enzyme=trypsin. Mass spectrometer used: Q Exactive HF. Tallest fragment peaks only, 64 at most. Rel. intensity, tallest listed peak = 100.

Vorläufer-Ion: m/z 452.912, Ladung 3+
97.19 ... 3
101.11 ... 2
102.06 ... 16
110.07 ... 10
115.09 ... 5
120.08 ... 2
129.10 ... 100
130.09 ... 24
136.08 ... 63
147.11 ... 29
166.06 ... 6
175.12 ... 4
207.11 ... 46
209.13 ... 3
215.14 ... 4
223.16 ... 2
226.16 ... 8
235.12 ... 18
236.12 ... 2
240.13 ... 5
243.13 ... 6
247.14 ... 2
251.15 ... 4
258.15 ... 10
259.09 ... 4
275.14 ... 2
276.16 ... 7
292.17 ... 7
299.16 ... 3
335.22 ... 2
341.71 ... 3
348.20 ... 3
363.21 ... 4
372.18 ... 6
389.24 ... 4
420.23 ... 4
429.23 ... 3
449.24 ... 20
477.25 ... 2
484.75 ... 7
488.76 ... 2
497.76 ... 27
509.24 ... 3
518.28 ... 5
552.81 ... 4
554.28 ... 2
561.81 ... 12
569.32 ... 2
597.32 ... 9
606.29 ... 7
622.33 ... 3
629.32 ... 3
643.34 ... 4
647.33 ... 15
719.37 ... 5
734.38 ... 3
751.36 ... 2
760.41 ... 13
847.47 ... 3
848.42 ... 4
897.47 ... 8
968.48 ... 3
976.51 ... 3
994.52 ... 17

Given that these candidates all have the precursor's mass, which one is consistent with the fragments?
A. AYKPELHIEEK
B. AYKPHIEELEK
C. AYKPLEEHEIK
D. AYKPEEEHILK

Candidate B. Number of matched b and y ions: 10 for A, 17 for B, 10 for C and 7 for D.

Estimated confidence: 0.99
Peak identities:
- 101.11: imm. K
- 102.06: imm. E
- 110.07: imm. H
- 129.10: y1-H2O
- 130.09: y1-NH3
- 136.08: imm. Y
- 147.11: y1
- 207.11: a2
- 215.14: IE-CO internal
- 223.16: HI-CO internal
- 226.16: KP internal
- 235.12: PH internal
- 243.13: IE internal
- 251.15: HI internal
- 258.15: y2-H2O
- 259.09: EE internal
- 276.16: y2
- 292.17: YK internal
- 299.16: b5²⁺
- 348.20: PHI internal
- 363.21: KPH internal
- 372.18: IEE internal
- 389.24: y3
- 420.23: b7²⁺
- 429.23: y10³⁺
- 449.24: y7²⁺
- 477.25: PHIE internal
- 484.75: b8²⁺
- 488.76: y8-H2O²⁺
- 497.76: y8²⁺
- 509.24: HIEE internal
- 518.28: y4
- 552.81: y9-H2O²⁺
- 561.81: y9²⁺
- 569.32: a5
- 597.32: b5
- 606.29: PHIEE internal
- 629.32: y5-H2O
- 643.34: y10²⁺
- 647.33: y5
- 719.37: PHIEEL internal
- 760.41: y6
- 897.47: y7
- 968.48: b8
- 976.51: y8-H2O
- 994.52: y8